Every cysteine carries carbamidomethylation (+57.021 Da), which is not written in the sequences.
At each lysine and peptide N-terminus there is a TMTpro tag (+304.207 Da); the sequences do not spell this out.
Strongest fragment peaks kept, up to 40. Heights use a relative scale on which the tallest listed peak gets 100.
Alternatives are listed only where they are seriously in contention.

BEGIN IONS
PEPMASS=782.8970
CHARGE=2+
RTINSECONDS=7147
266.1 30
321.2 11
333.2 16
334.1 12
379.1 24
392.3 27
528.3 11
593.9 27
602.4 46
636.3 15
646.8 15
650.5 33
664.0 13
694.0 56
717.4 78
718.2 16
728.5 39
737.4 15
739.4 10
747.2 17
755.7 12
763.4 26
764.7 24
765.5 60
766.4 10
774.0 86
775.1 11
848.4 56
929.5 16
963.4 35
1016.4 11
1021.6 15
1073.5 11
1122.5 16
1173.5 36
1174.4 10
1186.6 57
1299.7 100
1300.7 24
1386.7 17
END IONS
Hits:
1. SPLDPDSGLLSC - 99%
Mods: only the fixed ones | Molecular formula: C60[13C]7H110N14[15N]2O24S | Calculated monoisotopic mass: 1563.7775 Da | Explained intensity: 61% | Cleavages seen: 9 of 11 | Source protein: Sentrin-specific protease 3 (SENP3, Q9H4L4) | Position in protein: 232-243 | Termini: one end was not made by the enzyme | Stretches of unproven order: P2-L3, P5-D6
Fragment assignments: y2 at 266.1, y3 at 379.1, b1 at 392.3, b3 at 602.4, y6 at 636.3, b4 at 717.4, b4 isotope at 718.2, parent-18^2 at 774.0, y8 at 848.4, b6 at 929.5, y9 at 963.4, b7 at 1016.4, b8 at 1073.5, y11 at 1173.5, y11 isotope at 1174.4, b9 at 1186.6, b10 at 1299.7, b10 isotope at 1300.7, b11 at 1386.7

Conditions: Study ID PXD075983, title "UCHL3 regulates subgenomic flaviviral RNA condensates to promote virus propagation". Sample organism: Homo sapiens. The sample: strain: HEK293; material: streptavidin pulldown of cell lysate; extract: biotinylated proteins (BASU proximity labelling, streptavidin enrichment); mixed conditions: ZIKV sfRNA-BoxB or control RNA motif, Zika virus or mock infection. Proteins were cut into peptides with trypsin. Mass spectrometer Q Exactive HF, fragmentation CID. MS2 resolution: low (0.5 m/z tolerance).